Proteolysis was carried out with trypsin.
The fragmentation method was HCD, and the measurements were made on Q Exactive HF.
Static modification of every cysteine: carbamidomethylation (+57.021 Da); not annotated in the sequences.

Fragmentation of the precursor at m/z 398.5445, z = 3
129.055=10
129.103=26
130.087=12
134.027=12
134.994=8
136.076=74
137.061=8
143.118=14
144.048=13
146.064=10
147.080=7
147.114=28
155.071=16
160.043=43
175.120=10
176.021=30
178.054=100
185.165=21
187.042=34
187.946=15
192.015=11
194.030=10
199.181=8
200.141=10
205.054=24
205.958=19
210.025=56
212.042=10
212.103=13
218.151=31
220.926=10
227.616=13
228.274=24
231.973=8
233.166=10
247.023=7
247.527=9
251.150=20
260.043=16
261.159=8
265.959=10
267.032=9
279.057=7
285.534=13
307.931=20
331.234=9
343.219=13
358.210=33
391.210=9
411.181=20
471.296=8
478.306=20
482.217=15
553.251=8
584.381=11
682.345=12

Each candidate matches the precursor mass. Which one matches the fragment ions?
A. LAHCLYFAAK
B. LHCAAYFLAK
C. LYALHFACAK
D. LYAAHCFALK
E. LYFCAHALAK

Result: B, LHCAAYFLAK.

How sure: 99%
Ion assignments:
136.076 → Y immonium
218.151 → y2+
147.114 → y1+
129.103 → y1-H2O+
251.150 → b2+
411.181 → b3+
478.306 → y4+
482.217 → b4+
130.087 → y1-NH3+
200.141 → y2-H2O+
331.234 → y3+
553.251 → b5+